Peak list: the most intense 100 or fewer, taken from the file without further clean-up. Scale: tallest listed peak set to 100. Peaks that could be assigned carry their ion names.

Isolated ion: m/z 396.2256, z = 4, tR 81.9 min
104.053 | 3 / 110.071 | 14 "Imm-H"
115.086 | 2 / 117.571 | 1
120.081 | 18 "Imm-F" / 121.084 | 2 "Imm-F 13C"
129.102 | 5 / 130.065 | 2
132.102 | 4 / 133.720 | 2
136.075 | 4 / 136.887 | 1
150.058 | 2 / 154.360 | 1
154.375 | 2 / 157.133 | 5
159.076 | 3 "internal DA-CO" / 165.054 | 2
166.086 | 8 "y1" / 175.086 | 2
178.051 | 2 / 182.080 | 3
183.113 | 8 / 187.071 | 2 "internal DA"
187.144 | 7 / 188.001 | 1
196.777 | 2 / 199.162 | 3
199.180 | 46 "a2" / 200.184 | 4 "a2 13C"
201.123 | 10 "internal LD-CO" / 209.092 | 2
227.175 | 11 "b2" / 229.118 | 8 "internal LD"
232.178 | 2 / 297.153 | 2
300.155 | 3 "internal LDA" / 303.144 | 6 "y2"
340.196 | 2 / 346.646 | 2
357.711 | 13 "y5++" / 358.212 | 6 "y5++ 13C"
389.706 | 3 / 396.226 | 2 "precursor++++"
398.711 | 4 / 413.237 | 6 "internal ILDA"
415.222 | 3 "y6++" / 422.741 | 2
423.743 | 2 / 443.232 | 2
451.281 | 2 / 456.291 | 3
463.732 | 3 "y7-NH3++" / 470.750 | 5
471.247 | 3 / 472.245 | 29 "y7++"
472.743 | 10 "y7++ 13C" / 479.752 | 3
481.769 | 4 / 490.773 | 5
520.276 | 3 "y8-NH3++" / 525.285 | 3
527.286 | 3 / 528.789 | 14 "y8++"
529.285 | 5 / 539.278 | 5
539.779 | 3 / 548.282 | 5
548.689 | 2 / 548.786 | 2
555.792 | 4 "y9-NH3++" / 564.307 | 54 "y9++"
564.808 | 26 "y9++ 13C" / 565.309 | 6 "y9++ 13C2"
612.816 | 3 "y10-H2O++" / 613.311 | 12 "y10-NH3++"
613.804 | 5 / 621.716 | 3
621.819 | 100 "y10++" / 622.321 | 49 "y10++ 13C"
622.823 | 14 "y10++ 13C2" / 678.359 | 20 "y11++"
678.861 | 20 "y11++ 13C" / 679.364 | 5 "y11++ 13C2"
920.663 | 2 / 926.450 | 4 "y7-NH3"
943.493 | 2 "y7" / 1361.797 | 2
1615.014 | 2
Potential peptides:
1. IILDAINDRVRHF [0.99]
Formula: C71H116N22O19 | Precursor mass error: -3.4 ppm | Explained intensity: 78% | Backbone bonds with an ion: 9 of 12 | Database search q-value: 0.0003 | Taxon: Homo sapiens | Order not fixed by the main ion series: R9-R11

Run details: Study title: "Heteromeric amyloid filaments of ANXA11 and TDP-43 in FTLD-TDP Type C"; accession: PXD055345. The sample is from Homo sapiens. Sarkosyl-insoluble filaments, HFIP disassembly, urea, reduction/alkylation, chymotrypsin digestion, STAGE-tip fractionation (5-60% MeCN), nanoLC C18, Q Exactive Plus, DDA top15. Conditions of this sample: material: prefrontal cortex, sarkosyl-insoluble filament extract; clinical group: FTLD-TDP type C; extract: sarkosyl-insoluble, chymotrypsin digest; fraction: 2. Proteolysis: chymotrypsin. Peptides were fragmented with HCD and the spectra were recorded on Q Exactive Plus.